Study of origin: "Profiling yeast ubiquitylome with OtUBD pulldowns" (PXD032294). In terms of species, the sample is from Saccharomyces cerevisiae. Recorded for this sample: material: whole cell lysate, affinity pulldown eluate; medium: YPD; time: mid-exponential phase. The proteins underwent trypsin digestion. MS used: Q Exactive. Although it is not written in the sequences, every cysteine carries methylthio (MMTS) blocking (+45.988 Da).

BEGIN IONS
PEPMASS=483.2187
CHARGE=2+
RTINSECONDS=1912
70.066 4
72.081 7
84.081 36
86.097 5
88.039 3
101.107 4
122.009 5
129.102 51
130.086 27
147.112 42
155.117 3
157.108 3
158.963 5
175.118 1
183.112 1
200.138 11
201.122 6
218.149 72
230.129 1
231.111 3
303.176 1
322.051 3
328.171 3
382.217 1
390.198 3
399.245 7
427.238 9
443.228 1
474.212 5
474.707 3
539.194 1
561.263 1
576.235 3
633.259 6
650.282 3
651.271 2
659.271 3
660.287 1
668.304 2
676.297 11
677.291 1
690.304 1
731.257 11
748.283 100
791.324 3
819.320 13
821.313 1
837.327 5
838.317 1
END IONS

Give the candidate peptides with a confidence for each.
RGNVCGDAK (confidence 99%)

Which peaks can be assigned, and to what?
147.112 y1
218.149 y2
390.198 y4
539.194 y5
328.171 b3
427.238 b4
576.235 b5
633.259 b6
748.283 b7
819.320 b8
129.102 y1-H2O
130.086 y1-NH3
200.138 y2-H2O
201.122 y2-NH3
731.257 b7-NH3
399.245 a4
791.324 a8
474.212 p-H2O²⁺
474.707 p-NH3²⁺
322.051 internal CGD
72.081 imm V
84.081 imm K-NH3
88.039 imm D
101.107 imm K